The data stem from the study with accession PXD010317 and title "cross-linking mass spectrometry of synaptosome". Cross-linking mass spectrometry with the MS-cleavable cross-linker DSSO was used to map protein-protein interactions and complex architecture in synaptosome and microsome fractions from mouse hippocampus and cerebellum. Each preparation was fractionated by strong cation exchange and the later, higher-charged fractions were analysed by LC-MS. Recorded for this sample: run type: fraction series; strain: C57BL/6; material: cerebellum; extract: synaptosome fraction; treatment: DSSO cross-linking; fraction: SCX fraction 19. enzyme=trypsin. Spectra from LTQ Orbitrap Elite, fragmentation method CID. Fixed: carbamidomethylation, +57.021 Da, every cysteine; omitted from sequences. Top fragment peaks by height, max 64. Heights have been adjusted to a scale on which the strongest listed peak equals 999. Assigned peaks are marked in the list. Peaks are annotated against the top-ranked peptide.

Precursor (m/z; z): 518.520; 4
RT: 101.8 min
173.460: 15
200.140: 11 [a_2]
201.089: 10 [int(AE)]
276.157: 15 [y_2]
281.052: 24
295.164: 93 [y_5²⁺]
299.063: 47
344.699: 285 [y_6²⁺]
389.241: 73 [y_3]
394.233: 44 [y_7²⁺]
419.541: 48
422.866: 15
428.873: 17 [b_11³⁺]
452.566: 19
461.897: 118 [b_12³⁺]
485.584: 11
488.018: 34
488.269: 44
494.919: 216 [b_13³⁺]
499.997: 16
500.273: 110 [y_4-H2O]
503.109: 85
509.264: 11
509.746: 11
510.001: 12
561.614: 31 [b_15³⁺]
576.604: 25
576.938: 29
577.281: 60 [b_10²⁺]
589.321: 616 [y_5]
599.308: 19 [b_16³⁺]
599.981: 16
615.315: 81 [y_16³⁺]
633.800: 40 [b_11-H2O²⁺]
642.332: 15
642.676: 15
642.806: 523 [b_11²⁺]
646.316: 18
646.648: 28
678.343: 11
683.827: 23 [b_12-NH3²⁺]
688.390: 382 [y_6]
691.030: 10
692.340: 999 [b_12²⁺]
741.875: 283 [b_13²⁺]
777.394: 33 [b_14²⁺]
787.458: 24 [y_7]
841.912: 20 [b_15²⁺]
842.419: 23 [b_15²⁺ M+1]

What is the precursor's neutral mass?
Result 2070.051 Da; calc: (m/z − 1.00728) × 4.

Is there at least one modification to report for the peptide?
The answer is no.

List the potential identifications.
NIDRETSHVTMVVAELEK
Match probability: 0.99

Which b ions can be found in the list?
b10, b11, b12, b13, b14, b15 and b16.

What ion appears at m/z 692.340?
The peak at m/z 692.340 is the ion b_12²⁺, which here means the first 12 residues (NIDRETSHVTMV), charge 2+.

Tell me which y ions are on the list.
y2, y3, y5, y6, y7 and y16.

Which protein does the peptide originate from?
E3 ubiquitin-protein transferase MAEA (Maea, Q4VC33), residues 39 to 56.